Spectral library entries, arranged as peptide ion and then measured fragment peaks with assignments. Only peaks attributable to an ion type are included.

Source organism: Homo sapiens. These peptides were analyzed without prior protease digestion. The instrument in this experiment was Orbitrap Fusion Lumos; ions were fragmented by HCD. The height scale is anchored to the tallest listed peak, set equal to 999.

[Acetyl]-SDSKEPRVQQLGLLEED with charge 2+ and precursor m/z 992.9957
134.04 155 y_1
243.13 460 int LE
245.08 490 b_2
263.09 187 y_2
374.12 274 y_3-H2O
589.25 400 b_5
599.30 231 b_10(2+)
684.35 620 b_12(2+)
732.38 235 b_13-NH3(2+)
740.89 523 b_13(2+)
797.43 232 b_14(2+)
861.96 276 b_15(2+)
862.45 325 y_15-NH3(2+)
941.47 164 b_8
983.99 408 p-H2O(2+)
984.47 248 p-NH3(2+)
1169.59 158 a_10
1197.58 350 b_10
1282.67 505 y_11-NH3
1310.66 555 b_11
1367.68 426 b_12
1396.74 999 y_12
1452.78 366 a_13
1480.78 580 b_13
1525.78 255 y_13
Estimated probability: 98%